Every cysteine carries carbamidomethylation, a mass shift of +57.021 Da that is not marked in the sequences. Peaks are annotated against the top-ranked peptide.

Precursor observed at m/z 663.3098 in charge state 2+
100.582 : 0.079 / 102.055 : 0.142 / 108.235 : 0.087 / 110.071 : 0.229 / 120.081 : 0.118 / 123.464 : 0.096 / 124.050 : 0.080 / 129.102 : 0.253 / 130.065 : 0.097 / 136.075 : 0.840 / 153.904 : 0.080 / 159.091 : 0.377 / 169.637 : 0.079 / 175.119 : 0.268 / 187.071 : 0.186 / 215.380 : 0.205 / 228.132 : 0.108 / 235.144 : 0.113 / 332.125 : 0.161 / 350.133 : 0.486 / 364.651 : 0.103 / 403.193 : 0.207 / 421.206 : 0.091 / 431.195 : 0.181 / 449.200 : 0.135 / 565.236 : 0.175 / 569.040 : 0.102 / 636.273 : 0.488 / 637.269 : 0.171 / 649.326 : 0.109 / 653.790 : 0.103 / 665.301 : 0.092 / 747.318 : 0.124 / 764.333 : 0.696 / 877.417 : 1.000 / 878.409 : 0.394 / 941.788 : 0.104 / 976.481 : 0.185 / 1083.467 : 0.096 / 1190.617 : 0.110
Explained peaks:
  102.055 a1
  136.075 Imm-Y
  175.119 y1
  187.071 b2
  332.125 b3-H2O
  350.133 b3
  421.206 a4
  431.195 b4-H2O
  449.200 b4
  565.236 y4
  636.273 y5
  764.333 y6
  877.417 y7
  976.481 y8
Peptide: EGYVLQATCER
Probability: 0.99
Other possibilities: none found
Mass error: -2.3 ppm; Share of listed intensity explained: 58%; Backbone bonds with an ion: 7 of 10; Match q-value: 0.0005; Measured neutral mass: 1324.605 Da; Order taken from the database: E1-G2, T8-E10

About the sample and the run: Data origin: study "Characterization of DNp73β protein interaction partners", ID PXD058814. The sample derives from Homo sapiens. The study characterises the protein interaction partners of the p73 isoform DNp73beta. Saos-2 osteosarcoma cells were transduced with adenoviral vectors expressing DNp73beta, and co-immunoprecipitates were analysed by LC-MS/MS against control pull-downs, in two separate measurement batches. Co-IP eluted from Sepharose beads in SDS/DTT; reduction, alkylation, SP3 bead clean-up and overnight trypsin digestion; peptides separated on Ultimate 3000 nanoLC and analysed by data-dependent acquisition on Q Exactive instruments. Protease used: trypsin. Data were collected with HCD fragmentation on Q Exactive HF.